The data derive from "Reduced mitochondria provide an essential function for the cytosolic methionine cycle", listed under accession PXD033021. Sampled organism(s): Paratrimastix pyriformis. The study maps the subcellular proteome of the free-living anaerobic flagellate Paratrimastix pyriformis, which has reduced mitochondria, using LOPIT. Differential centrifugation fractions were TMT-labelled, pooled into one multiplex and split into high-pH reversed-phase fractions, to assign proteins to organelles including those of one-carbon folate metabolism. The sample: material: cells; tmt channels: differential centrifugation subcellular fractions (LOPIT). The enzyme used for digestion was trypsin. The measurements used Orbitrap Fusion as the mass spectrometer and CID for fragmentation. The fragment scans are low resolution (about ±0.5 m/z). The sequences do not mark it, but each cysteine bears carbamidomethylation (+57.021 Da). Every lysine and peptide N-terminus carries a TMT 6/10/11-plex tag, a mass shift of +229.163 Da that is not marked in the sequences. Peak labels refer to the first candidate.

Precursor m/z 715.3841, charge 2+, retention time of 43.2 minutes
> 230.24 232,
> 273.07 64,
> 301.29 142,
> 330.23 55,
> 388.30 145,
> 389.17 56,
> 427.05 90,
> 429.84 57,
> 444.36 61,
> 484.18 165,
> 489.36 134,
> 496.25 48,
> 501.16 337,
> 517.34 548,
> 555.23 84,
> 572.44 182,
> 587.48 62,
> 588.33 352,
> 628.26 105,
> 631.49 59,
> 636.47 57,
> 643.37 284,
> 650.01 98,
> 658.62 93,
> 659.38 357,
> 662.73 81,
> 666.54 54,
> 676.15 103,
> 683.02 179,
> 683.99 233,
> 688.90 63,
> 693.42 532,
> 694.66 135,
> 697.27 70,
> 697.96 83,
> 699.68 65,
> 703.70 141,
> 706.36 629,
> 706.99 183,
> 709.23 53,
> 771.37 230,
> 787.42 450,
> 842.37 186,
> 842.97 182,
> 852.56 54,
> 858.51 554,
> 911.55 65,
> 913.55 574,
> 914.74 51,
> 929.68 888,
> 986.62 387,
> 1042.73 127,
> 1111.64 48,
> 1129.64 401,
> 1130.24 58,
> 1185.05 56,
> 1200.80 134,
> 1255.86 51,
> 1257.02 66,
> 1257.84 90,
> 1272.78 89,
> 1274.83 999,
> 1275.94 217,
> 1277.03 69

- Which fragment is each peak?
  b1: 301.29
y3-17: 330.23
b2: 388.30
y4: 444.36
a3: 489.36
y5: 501.16
b3: 517.34
y6: 572.44
b4: 588.33
a5: 631.49
y7: 643.37
b5: 659.38
p-18^2: 706.36
y8: 771.37
b6: 787.42
y9: 842.37
b7: 858.51
b8-18: 911.55
y10: 913.55
y10 13C: 914.74
b8: 929.68
b9: 986.62
y11: 1042.73
y12-18: 1111.64
y12: 1129.64
b12: 1255.86

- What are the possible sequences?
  {"ASEAAQAAGPTAR": "99%"}

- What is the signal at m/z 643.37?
  m/z: 643.37 | Ion: y7 | Description: the last 7 residues (AAGPTAR), charge 1+

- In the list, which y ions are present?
  y4, y5, y6, y7, y8, y9, y10, y11 and y12.

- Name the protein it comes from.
  ZZ-type domain-containing protein (PAPYR_6904, A0ABQ8UJT9), residues 540 to 552.